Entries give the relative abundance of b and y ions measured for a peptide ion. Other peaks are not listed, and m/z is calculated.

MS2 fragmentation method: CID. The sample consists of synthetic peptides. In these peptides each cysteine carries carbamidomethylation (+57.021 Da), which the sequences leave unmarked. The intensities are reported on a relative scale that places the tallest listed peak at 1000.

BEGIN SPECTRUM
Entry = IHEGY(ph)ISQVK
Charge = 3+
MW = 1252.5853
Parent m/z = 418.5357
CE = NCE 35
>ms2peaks
147.113 ... 90 [y1]
187.624 ... 10 [y3++]
219.111 ... 10 [b4++]
231.140 ... 100 [y4++]
246.181 ... 110 [y2]
251.150 ... 40 [b2]
287.682 ... 300 [y5++]
340.626 ... 400 [b5++]
374.240 ... 180 [y3]
380.193 ... 30 [b3]
397.168 ... 230 [b6++]
409.196 ... 360 [y6++]
437.214 ... 120 [b4]
437.707 ... 40 [y7++]
440.684 ... 120 [b7++]
461.272 ... 1000 [y4]
502.228 ... 20 [y8++]
504.713 ... 50 [b8++]
554.247 ... 70 [b9++]
570.758 ... 60 [y9++]
574.356 ... 210 [y5]
680.244 ... 670 [b5]
793.328 ... 80 [b6]
1008.419 ... 20 [b8]
END SPECTRUM

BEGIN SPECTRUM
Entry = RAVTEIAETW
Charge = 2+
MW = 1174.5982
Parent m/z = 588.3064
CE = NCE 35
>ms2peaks
205.097 ... 400 [y1]
306.145 ... 700 [y2]
327.214 ... 50 [b3]
371.216 ... 40 [b7++]
428.262 ... 30 [b4]
435.187 ... 220 [y3]
486.261 ... 440 [b9++]
506.225 ... 270 [y4]
557.304 ... 140 [b5]
619.309 ... 70 [y5]
670.388 ... 450 [b6]
741.425 ... 350 [b7]
748.351 ... 30 [y6]
849.399 ... 30 [y7]
870.468 ... 1000 [b8]
971.516 ... 970 [b9]
END SPECTRUM

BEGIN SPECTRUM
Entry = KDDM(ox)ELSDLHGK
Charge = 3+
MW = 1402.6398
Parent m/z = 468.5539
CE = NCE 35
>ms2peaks
204.134 ... 80 [y2]
227.642 ... 110 [y4++]
244.129 ... 30 [b2]
285.156 ... 40 [y5++]
318.121 ... 60 [b5++]
328.672 ... 210 [y6++]
341.193 ... 120 [y3]
359.156 ... 50 [b3]
374.663 ... 40 [b6++]
385.214 ... 280 [y7++]
418.179 ... 70 [b7++]
449.735 ... 50 [y8++]
454.277 ... 150 [y4]
506.192 ... 50 [b4]
523.253 ... 140 [y9++]
532.234 ... 30 [b9++]
569.304 ... 290 [y5]
580.766 ... 120 [y10++]
600.764 ... 130 [b10++]
629.274 ... 190 [b11++]
635.234 ... 570 [b5]
638.280 ... 630 [y11++]
656.336 ... 1000 [y6]
748.318 ... 80 [b6]
769.420 ... 60 [y7]
835.350 ... 10 [b7]
898.463 ... 10 [y8]
950.377 ... 50 [b8]
1063.461 ... 20 [b9]
END SPECTRUM

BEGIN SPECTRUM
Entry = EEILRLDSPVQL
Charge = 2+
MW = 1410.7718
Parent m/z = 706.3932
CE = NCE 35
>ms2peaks
259.092 ... 20 [b2]
260.160 ... 80 [y2]
372.177 ... 20 [b3]
456.282 ... 320 [y4]
485.261 ... 20 [b4]
527.282 ... 50 [b9++]
543.314 ... 230 [y5]
576.817 ... 60 [b10++]
577.351 ... 50 [y10++]
641.362 ... 1000 [b5]
641.872 ... 40 [y11++]
658.341 ... 40 [y6]
754.446 ... 80 [b6]
771.425 ... 60 [y7]
869.473 ... 290 [b7]
927.526 ... 80 [y8]
956.505 ... 520 [b8]
1040.610 ... 40 [y9]
1053.557 ... 10 [b9]
1152.626 ... 320 [b10]
1153.694 ... 190 [y10]
END SPECTRUM

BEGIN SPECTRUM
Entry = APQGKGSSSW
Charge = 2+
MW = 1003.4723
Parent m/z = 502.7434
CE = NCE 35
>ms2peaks
169.097 ... 40 [b2]
205.097 ... 120 [y1]
292.129 ... 60 [y2]
297.156 ... 20 [b3]
354.177 ... 20 [b4]
379.161 ... 10 [y3]
400.698 ... 110 [b9++]
418.698 ... 110 [y8++]
466.193 ... 40 [y4]
467.225 ... 1000 [y9++]
482.272 ... 50 [b5]
523.215 ... 20 [y5]
626.326 ... 30 [b7]
651.310 ... 20 [y6]
708.331 ... 250 [y7]
713.358 ... 50 [b8]
800.390 ... 160 [b9]
836.390 ... 120 [y8]
END SPECTRUM

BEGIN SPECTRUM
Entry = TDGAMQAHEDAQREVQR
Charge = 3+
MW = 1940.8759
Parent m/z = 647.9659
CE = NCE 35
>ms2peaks
217.082 ... 57 [b2]
274.103 ... 57 [b3]
345.140 ... 57 [b4]
402.246 ... 19 [y3]
443.746 ... 472 [y7++]
476.181 ... 38 [b5]
501.260 ... 113 [y8++]
564.225 ... 19 [b11++]
565.781 ... 151 [y9++]
604.240 ... 19 [b6]
628.254 ... 19 [b12++]
634.311 ... 491 [y10++]
669.829 ... 680 [y11++]
675.277 ... 19 [b7]
733.858 ... 623 [y12++]
770.826 ... 19 [b14++]
799.379 ... 982 [y13++]
812.336 ... 38 [b8]
834.897 ... 151 [y14++]
863.408 ... 1000 [y15++]
884.389 ... 57 [b16++]
886.485 ... 38 [y7]
920.921 ... 132 [y16++]
941.378 ... 19 [b9]
1056.405 ... 113 [b10]
END SPECTRUM

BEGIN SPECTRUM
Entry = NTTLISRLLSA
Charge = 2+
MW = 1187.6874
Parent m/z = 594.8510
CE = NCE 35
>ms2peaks
177.087 ... 90 [y2]
216.098 ... 40 [b2]
290.171 ... 70 [y3]
317.146 ... 10 [b3]
393.727 ... 60 [b7++]
403.255 ... 50 [y4]
430.230 ... 60 [b4]
436.782 ... 40 [y8++]
450.269 ... 200 [b8++]
487.306 ... 20 [y9++]
506.811 ... 660 [b9++]
537.830 ... 30 [y10++]
543.314 ... 100 [b5]
550.327 ... 760 [b10++]
559.356 ... 80 [y5]
630.346 ... 40 [b6]
646.388 ... 180 [y6]
759.472 ... 230 [y7]
786.447 ... 200 [b7]
872.556 ... 80 [y8]
899.531 ... 410 [b8]
973.604 ... 80 [y9]
1012.615 ... 1000 [b9]
END SPECTRUM

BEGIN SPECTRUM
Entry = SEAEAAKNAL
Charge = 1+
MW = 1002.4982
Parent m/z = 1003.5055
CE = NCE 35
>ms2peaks
288.119 ... 10 [b3]
417.162 ... 30 [b4]
445.277 ... 210 [y4]
488.199 ... 100 [b5]
516.314 ... 150 [y5]
559.236 ... 320 [b6]
587.351 ... 150 [y6]
687.331 ... 130 [b7]
716.394 ... 40 [y7]
787.431 ... 260 [y8]
801.374 ... 600 [b8]
872.411 ... 1000 [b9]
END SPECTRUM

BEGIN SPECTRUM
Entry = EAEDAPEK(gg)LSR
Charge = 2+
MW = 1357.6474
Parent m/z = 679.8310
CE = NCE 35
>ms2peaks
262.151 ... 90 [y2]
330.130 ... 10 [b3]
375.235 ... 110 [y3]
422.238 ... 140 [y6++]
445.157 ... 50 [b4]
457.756 ... 170 [y7++]
515.270 ... 50 [y8++]
516.194 ... 150 [b5]
579.791 ... 160 [y9++]
613.246 ... 50 [b6]
615.310 ... 50 [y10++]
617.373 ... 70 [y4]
746.416 ... 30 [y5]
843.468 ... 1000 [y6]
914.505 ... 230 [y7]
984.427 ... 40 [b8]
1029.532 ... 120 [y8]
1097.511 ... 30 [b9]
1158.575 ... 20 [y9]
1184.543 ... 20 [b10]
END SPECTRUM

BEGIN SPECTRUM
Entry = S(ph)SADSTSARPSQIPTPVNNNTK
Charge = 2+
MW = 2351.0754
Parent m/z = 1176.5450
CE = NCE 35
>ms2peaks
786.410 ... 30 [y7]
862.458 ... 10 [y16++]
956.498 ... 100 [y18++]
984.511 ... 50 [y9]
1014.011 ... 10 [y19++]
1093.046 ... 40 [y21++]
1097.595 ... 10 [y10]
1127.437 ... 1000 [b11]
1368.579 ... 20 [b13]
1409.738 ... 20 [y13]
END SPECTRUM

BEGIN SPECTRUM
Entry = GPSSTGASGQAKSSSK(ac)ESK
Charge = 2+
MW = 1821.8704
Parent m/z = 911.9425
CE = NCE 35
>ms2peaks
363.187 ... 60 [y3]
430.193 ... 30 [b5]
487.215 ... 30 [b6]
533.293 ... 140 [y4]
558.252 ... 30 [b7]
558.768 ... 40 [b13++]
561.293 ... 30 [y10++]
602.284 ... 80 [b14++]
620.325 ... 200 [y5]
633.320 ... 20 [y12++]
645.284 ... 50 [b8]
645.800 ... 30 [b15++]
668.839 ... 90 [y13++]
697.350 ... 240 [y14++]
707.357 ... 340 [y6]
730.852 ... 20 [b16++]
747.873 ... 280 [y15++]
791.389 ... 650 [y16++]
794.389 ... 1000 [y7]
795.374 ... 490 [b17++]
830.364 ... 190 [b10]
834.905 ... 480 [y17++]
838.890 ... 150 [b18++]
883.432 ... 210 [y18++]
901.401 ... 60 [b11]
922.484 ... 470 [y8]
993.521 ... 540 [y9]
1029.496 ... 360 [b12]
1116.528 ... 110 [b13]
1121.580 ... 50 [y10]
1178.601 ... 810 [y11]
1203.560 ... 110 [b14]
1265.633 ... 760 [y12]
1290.592 ... 80 [b15]
1336.670 ... 160 [y13]
1393.692 ... 450 [y14]
1460.698 ... 160 [b16]
1494.740 ... 100 [y15]
1581.771 ... 50 [y16]
1589.740 ... 210 [b17]
1668.803 ... 50 [y17]
END SPECTRUM

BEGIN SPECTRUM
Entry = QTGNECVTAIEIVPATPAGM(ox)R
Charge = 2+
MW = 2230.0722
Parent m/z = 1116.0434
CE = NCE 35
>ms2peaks
547.266 ... 60 [y5]
648.313 ... 20 [y6]
771.421 ... 10 [y15++]
789.320 ... 20 [b7]
816.403 ... 1000 [y8]
851.437 ... 30 [y16++]
915.472 ... 240 [y9]
961.404 ... 20 [b9]
1028.556 ... 90 [y10]
1052.014 ... 70 [y20++]
1074.488 ... 100 [b10]
1157.598 ... 210 [y11]
1203.531 ... 40 [b11]
1270.682 ... 80 [y12]
1316.615 ... 100 [b12]
1341.719 ... 50 [y13]
1415.683 ... 330 [b13]
1442.767 ... 70 [y14]
1583.773 ... 20 [b15]
1684.821 ... 40 [b16]
1701.866 ... 10 [y16]
END SPECTRUM

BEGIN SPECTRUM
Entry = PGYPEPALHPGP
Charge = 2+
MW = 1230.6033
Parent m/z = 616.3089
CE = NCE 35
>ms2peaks
173.092 ... 20 [y2]
318.145 ... 40 [b3]
409.214 ... 20 [y8++]
415.198 ... 120 [b4]
481.740 ... 30 [b9++]
520.288 ... 10 [y5]
530.267 ... 1000 [b10++]
544.240 ... 30 [b5]
558.777 ... 10 [b11++]
567.783 ... 240 [y11++]
591.325 ... 170 [y6]
641.293 ... 120 [b6]
817.420 ... 250 [y8]
825.414 ... 10 [b8]
962.473 ... 20 [b9]
1059.526 ... 600 [b10]
1134.558 ... 20 [y11]
END SPECTRUM

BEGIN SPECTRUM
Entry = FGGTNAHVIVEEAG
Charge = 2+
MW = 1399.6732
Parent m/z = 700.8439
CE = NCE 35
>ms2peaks
276.119 ... 30 [y3]
405.162 ... 40 [y4]
498.767 ... 40 [b10++]
504.230 ... 80 [y5]
548.246 ... 50 [b6]
563.288 ... 80 [b11++]
570.288 ... 10 [y11++]
598.799 ... 70 [y12++]
617.314 ... 30 [y6]
627.310 ... 10 [y13++]
627.809 ... 550 [b12++]
663.328 ... 1000 [b13++]
685.305 ... 20 [b7]
784.374 ... 70 [b8]
853.441 ... 20 [y8]
897.458 ... 260 [b9]
924.479 ... 20 [y9]
996.526 ... 360 [b10]
1125.569 ... 160 [b11]
1254.611 ... 40 [b12]
END SPECTRUM